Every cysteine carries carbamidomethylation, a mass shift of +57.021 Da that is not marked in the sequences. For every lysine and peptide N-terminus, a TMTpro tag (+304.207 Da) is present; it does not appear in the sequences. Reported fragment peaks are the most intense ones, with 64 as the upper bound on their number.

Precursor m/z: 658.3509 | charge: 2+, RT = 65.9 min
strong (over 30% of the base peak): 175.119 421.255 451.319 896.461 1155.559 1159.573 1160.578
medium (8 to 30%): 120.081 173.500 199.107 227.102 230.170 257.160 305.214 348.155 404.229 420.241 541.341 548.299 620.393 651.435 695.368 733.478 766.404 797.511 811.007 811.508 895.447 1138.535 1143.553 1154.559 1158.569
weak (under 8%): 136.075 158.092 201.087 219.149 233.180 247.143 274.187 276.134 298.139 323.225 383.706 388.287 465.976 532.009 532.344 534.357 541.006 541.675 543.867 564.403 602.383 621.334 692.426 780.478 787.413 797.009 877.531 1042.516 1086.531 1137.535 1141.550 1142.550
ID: DGAFAEFVR [high]
Modified residues: only the fixed ones
Calculated mass: 1314.6893 Da
Intensity explained: 42%
Order not fixed by the main ion series: G2-A3
Annotation: 896.461 (y8); 175.119 (y1); 421.255 (y3); 120.081 (imm. F); 895.447 (b6); 695.368 (b4); 420.241 (b1); 305.214 (cleaved tag); 766.404 (b5); 548.299 (b3); 348.155 (int. FAE); 257.160 (y2-NH3); 404.229 (y3-NH3); 158.092 (y1-NH3); 1042.516 (b7); 274.187 (y2); 621.334 (y5); 276.134 (int. GAF)

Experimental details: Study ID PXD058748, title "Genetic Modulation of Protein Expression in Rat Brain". Sample organism: Rattus norvegicus. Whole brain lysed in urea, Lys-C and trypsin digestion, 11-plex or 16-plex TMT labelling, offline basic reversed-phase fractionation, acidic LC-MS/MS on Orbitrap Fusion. Sample conditions: material: whole brain. Proteolysis was carried out with trypsin. Precursors were fragmented using HCD; instrument: Orbitrap Fusion.